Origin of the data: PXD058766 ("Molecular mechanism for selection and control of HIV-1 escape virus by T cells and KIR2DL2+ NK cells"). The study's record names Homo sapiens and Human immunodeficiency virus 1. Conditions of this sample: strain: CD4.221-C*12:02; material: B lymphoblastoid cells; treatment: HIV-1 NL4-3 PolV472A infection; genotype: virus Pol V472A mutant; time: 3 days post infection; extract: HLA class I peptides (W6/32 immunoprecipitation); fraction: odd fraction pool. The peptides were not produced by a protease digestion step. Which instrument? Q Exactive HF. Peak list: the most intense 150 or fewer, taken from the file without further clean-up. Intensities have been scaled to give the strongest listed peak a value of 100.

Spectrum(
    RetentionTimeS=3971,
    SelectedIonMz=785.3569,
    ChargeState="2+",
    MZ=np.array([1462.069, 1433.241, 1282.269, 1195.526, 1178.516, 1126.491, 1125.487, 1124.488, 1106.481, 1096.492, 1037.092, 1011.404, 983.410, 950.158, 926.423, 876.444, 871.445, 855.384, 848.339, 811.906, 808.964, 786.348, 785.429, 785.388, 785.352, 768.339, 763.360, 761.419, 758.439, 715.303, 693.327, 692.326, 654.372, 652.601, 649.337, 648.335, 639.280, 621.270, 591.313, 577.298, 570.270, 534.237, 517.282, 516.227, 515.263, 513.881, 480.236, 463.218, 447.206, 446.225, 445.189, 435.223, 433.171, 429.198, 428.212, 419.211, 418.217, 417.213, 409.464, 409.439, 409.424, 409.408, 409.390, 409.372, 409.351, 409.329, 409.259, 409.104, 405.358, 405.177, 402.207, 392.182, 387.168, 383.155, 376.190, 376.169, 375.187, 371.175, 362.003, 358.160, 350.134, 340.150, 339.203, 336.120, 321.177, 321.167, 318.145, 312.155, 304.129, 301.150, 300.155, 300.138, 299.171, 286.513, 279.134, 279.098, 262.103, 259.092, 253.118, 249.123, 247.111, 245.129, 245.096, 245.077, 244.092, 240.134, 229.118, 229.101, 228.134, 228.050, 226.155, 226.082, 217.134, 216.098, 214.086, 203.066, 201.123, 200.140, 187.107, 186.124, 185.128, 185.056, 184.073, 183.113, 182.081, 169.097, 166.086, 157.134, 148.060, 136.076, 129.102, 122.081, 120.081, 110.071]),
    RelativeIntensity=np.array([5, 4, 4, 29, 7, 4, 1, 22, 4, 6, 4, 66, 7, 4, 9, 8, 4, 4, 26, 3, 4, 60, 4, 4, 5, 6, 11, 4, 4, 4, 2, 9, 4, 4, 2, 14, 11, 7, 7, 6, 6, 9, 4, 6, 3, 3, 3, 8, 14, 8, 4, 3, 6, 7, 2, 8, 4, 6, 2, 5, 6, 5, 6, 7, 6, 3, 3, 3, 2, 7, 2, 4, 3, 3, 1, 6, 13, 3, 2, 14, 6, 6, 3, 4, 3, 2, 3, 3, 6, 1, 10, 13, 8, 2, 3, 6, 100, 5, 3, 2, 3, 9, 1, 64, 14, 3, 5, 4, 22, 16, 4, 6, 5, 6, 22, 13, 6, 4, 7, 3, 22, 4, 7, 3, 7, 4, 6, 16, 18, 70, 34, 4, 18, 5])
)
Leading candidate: (-17.03)-QSAYDGKDYIALNE (prob. 99%)
Elemental formula: C69H100N16O26
Precursor error: -0.1 ppm
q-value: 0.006
Taxon: Homo sapiens
Observed mass: 1568.699 Da
Fragment matches:
262.103: y2
136.076: imm. Y
1011.404: b9
245.077: y2-NH3
1195.526: b11
848.339: b8
228.134: int. LN
1124.488: b10
185.128: int. IA
148.060: y1
157.134: int. IA-CO
244.092: y2-H2O
358.160: y3-NH3
375.187: y3
446.225: y4
299.171: int. ALN
463.218: int. DYIA
405.177: a4
429.198: y4-NH3
983.410: a9
279.098: int. YD
350.134: int. AYD
1096.492: a10
433.171: b4
785.352: parent(2+)
1106.481: b10-H2O
200.140: int. LN-CO
715.303: b7-H2O
336.120: int. YDG
392.182: int. DYI
186.124: int. GK
428.212: y4-H2O
301.150: int. DGK
1125.487: b10 M+1
245.096: y2-H2O M+1
376.190: y3 M+1